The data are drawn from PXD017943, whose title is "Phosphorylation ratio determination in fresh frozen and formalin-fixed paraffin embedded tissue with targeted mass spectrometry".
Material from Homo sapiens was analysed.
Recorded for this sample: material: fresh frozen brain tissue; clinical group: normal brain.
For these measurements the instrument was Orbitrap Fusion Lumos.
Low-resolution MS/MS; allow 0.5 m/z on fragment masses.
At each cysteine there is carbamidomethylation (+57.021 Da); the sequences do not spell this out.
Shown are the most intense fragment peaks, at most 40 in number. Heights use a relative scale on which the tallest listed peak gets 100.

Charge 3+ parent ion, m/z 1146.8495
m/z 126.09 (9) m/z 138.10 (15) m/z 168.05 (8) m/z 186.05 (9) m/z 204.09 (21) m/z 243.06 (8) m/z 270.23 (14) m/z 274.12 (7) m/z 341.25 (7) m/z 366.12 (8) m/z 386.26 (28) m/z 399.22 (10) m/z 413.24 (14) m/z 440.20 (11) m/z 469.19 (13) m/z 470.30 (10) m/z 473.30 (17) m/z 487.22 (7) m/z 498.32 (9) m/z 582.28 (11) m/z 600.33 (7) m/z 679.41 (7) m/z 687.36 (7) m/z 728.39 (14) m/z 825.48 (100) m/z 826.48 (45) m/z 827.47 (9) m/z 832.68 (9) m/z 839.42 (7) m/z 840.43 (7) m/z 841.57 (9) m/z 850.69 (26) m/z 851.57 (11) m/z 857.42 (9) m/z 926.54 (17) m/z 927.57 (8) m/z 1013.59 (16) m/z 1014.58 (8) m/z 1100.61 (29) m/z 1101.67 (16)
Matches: no reliable match
Observed mass: 3437.527 Da